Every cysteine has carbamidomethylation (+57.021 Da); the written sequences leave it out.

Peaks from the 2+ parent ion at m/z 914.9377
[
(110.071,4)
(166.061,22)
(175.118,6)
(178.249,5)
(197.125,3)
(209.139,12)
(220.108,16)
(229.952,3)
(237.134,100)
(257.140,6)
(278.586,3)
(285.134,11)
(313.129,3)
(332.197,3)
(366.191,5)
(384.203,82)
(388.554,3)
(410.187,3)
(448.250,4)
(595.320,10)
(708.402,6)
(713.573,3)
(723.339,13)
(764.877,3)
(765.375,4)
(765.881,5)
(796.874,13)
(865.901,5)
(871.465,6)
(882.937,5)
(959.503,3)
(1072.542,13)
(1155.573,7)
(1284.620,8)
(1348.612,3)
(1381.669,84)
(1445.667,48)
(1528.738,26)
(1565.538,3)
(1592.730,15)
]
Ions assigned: y1 at 175.12; y4 at 448.25; y5 at 595.32; y6 at 708.40; y7 at 871.47; y9 at 1072.54; y11 at 1348.61; y12 at 1445.67; y12++ at 723.34; y13 at 1592.73; y13++ at 796.87; b2 at 237.13; b3 at 384.20; y10-CH4SO at 1155.57; y11-CH4SO at 1284.62; y12-CH4SO at 1381.67; y13-CH4SO at 1528.74; y13-CH4SO++ at 764.88; b3-H2O at 366.19; a2 at 209.14; prec-CH4SO++ at 882.94; int HF-CO at 257.14; int HF at 285.13; imm H at 110.07; y13-CH4SO++ iso1 at 765.38; y13-CH4SO++ iso2 at 765.88
Top candidate: VHFPEM(+15.99)NSYIFSSVR, 0.99
Modified residues: oxidation on M6; Explained intensity: 86%; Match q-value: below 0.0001; Residues whose order the peaks leave open: V1-H2, E5-M6, N7-S8, S12-V14

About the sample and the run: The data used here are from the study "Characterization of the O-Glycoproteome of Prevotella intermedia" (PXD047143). Derived from Prevotella intermedia ATCC 25611 = DSM 20706. Conditions of this sample: strain: ATCC 25611. The proteins underwent trypsin digestion. The mass spectrometer used for acquisition was Orbitrap Fusion Lumos.